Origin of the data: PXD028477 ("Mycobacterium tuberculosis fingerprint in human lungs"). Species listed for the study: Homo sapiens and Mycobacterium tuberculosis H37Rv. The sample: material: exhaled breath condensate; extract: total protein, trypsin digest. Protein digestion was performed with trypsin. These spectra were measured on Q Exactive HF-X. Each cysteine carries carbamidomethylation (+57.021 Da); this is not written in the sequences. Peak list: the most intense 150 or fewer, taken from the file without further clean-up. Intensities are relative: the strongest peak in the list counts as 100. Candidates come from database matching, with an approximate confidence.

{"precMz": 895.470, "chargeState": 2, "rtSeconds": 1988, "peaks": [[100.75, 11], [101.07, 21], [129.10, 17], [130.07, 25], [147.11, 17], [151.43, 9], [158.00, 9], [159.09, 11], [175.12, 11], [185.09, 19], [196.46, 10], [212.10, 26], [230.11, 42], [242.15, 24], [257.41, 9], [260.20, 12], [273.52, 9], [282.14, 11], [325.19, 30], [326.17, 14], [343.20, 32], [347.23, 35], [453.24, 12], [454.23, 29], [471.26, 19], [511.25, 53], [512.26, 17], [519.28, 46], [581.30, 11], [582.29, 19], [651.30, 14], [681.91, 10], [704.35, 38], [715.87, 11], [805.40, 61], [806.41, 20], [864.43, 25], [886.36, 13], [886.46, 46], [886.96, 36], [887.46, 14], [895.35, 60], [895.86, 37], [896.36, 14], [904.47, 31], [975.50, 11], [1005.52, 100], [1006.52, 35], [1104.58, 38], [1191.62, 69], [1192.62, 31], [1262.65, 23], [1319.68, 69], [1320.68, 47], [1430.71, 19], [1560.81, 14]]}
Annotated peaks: y1 147.11, y2 260.20, y3 347.23, y5 519.28, y7 704.35, y8 805.40, y9 904.47, y10 1005.52, y11 1104.58, y12 1191.62, y13 1262.65, y14 1319.68, y16 1560.81, b2 230.11, b3 343.20, b4 471.26, b9 886.46, y1-H2O 129.10, y15-NH3 1430.71, y15-NH3++ 715.87, b2-H2O 212.10, b3-H2O 325.19, b3-NH3 326.17, b4-H2O 453.24, b4-NH3 454.23, b5-NH3 511.25, b6-H2O 581.30, b6-NH3 582.29, a1 101.07, internal-LQ 242.15, b5-NH3 M+1 512.26, y8 M+1 806.41, b9 M+1 887.46, y10 M+1 1006.52, y12 M+1 1192.62, y14 M+1 1320.68
Call: QTLQGASVTVTGQGN(deam)SLK (very high)
Modifications: deamidation on N15; Molecular formula: C74H128N22O29; Theoretical neutral mass: 1788.9218 Da; Cleavages seen: 14 of 17; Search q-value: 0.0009; Protein match: Immunogenic protein MPT70 (mpt70, P9WNF5); Residues: 147-164; Order not shown by the fragments: Q1-T2, G12-Q13, G14-N15